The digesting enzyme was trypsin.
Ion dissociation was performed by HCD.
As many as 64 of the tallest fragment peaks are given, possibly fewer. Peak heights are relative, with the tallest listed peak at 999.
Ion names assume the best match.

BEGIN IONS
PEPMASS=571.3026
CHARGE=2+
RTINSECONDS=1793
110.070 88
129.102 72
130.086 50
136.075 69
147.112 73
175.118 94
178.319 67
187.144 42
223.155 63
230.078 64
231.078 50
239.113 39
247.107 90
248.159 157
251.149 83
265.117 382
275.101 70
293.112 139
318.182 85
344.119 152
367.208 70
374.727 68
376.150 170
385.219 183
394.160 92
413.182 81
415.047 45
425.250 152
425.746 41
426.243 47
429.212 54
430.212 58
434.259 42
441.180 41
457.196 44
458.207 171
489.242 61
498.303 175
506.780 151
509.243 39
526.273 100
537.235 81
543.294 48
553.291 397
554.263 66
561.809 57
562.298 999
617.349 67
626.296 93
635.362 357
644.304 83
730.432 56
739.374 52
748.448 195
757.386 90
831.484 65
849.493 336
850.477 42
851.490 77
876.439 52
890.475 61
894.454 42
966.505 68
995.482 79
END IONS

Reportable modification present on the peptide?
Modifications to report: none.

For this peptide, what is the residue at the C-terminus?
Lysine, symbol K.

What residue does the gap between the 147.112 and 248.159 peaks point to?
Spacing 101.047 -> threonine (T), residue mass 101.048.

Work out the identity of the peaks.
110.070 (H immonium) | 129.102 (y(1)-H2O) | 130.086 (y(1)-NH3) | 136.075 (Y immonium) | 147.112 (y(1)) | 223.155 (int IH-CO) | 239.113 (int HT) | 248.159 (y(2)) | 251.149 (int IH) | 265.117 (a(2)) | 275.101 (b(2)-H2O) | 293.112 (b(2)) | 318.182 (y(5)++) | 367.208 (y(3)-H2O) | 374.727 (y(6)++) | 376.150 (b(3)-H2O) | 385.219 (y(3)) | 394.160 (b(3)) | 425.250 (y(7)++) | 498.303 (y(4)) | 506.780 (y(8)++) | 562.298 (precursor-H2O++) | 617.349 (y(5)-H2O) | 626.296 (b(5)-H2O) | 635.362 (y(5)) | 644.304 (b(5)) | 730.432 (y(6)-H2O) | 739.374 (b(6)-H2O) | 748.448 (y(6)) | 757.386 (b(6)) | 831.484 (y(7)-H2O) | 849.493 (y(7)) | 876.439 (b(7)-H2O) | 894.454 (b(7)) | 995.482 (b(8))

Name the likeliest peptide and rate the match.
EYTIHLHTK (0.99)